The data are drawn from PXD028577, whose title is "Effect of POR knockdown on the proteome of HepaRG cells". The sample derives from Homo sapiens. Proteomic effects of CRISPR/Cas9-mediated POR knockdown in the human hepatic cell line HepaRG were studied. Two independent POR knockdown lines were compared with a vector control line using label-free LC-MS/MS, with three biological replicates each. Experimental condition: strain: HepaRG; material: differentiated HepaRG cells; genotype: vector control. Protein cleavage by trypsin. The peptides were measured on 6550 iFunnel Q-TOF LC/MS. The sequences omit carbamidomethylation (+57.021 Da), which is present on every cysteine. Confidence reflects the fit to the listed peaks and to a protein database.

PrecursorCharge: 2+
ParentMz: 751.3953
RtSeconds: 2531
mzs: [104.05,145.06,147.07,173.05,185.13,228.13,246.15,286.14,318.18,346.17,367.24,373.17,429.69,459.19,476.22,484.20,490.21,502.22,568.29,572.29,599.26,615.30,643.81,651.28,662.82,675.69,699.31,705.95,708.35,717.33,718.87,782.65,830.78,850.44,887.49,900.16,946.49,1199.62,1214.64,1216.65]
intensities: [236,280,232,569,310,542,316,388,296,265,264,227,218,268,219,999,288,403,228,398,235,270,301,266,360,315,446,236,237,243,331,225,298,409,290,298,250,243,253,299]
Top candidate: [Carbamyl]-ELSEIAQSIVANGK - 0.40
Measured neutral mass: 1500.776 Da
Annotated peaks:
145.06	a(1)+
173.05	b(1)+
286.14	b(2)+
318.18	y(3)+
373.17	b(3)+
484.20	b(4)-H2O+
502.22	b(4)+
615.30	b(5)+
887.49	y(9)+
1199.62	y(12)-NH3+
1216.65	y(12)+